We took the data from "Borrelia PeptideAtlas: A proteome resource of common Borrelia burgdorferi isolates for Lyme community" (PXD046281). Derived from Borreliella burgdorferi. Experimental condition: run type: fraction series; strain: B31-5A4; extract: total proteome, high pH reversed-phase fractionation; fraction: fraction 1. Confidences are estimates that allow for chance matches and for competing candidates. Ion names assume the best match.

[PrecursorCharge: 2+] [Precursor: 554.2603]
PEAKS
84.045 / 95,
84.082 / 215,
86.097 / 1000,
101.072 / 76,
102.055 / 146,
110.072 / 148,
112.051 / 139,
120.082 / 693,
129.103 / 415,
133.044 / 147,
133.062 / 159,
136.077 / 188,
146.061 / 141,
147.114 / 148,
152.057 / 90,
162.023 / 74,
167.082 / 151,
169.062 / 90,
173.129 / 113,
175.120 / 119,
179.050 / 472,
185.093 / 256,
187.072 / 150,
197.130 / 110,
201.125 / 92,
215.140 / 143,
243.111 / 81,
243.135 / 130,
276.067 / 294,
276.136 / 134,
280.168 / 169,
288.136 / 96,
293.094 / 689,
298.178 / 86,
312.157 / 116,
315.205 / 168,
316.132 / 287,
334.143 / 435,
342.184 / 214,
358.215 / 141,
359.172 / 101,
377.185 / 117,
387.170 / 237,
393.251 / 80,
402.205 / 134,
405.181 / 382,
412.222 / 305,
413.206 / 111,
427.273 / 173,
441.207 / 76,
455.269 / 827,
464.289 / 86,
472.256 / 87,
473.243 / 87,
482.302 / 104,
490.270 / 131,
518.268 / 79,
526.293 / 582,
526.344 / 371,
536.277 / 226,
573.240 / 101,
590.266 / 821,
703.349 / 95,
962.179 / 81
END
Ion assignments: 179.050 = y1+; 293.094 = y2+; 590.266 = y5+; 703.349 = y6+; 187.072 = b2+; 334.143 = b3+; 405.181 = b4+; 518.268 = b5+; 276.067 = y2-NH3+; 573.240 = y5-NH3+; 169.062 = b2-H2O+; 316.132 = b3-H2O+; 387.170 = b4-H2O+; 102.055 = a1+; 377.185 = a4+; 490.270 = a5+; 167.082 = PS-H2O internal; 173.129 = SI-CO internal; 185.093 = PS internal; 201.125 = SI internal; 276.136 = GFA internal; 280.168 = IPS-H2O internal; 298.178 = IPS internal; 412.222 = PSIN internal; 84.045 = imm. E-H2O; 86.097 = imm. L/I; 120.082 = imm. F; 133.044 = imm. C(cam)
Possible sequences:
* EGFAIPSINC[Carbamidomethyl] | 99%
Chemical formula: C48H74N12O16S
Precursor error: -0.5 ppm
Cleavages seen: 6 of 9
Measured neutral mass: 1106.506 Da